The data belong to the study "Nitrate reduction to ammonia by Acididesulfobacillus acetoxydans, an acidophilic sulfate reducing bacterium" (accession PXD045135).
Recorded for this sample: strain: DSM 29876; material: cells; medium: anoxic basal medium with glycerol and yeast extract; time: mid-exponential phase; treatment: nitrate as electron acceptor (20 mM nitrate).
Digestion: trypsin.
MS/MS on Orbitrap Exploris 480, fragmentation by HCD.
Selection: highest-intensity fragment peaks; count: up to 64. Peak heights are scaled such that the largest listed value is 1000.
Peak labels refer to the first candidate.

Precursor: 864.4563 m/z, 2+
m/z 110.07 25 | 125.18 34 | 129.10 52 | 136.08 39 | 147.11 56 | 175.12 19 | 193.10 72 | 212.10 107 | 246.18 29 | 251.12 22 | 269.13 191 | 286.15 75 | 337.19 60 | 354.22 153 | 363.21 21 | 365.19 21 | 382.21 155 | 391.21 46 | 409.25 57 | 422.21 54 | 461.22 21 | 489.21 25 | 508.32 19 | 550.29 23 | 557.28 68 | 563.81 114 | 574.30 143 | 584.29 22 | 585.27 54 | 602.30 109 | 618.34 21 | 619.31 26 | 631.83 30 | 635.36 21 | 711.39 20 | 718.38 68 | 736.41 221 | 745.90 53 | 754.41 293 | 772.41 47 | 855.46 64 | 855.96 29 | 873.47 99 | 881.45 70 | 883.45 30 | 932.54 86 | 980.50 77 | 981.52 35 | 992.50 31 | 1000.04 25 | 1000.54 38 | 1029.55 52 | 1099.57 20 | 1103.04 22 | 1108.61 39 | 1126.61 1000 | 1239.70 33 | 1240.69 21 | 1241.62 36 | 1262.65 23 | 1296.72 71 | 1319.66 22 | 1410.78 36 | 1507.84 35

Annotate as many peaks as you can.
y1 +K 147.11
y2 +V 246.18
y3 +Y 409.25
y4 +V 508.32
y6 +PM 736.41
y7 +H 873.47
y10 +PGV 1126.61
y10++ 563.81
y11 +L 1239.70
y12 +G 1296.72
y13 +N 1410.78
y14++ +P 754.41
b5 489.21
b6 +L 602.30
b10 992.50
b13 +PMV 1319.66
y1-H2O 129.10
y14-NH3++ 745.90
b6-H2O 584.29
b6-NH3 585.27
a2 193.10
a5 461.22
a6 574.30
PN internal 212.10
PNG internal 269.13
PNGL internal 382.21
H immonium 110.07
Y immonium 136.08

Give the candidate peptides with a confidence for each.
GYPNGLPGVHPMVYVK, high

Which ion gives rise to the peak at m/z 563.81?
Identity of m/z 563.81: y10++ - the last 10 residues (PGVHPMVYVK), charge 2+.

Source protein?
Heme-binding protein A (DEACI_2838, A0A8S0Y3K4), residues 389 to 404.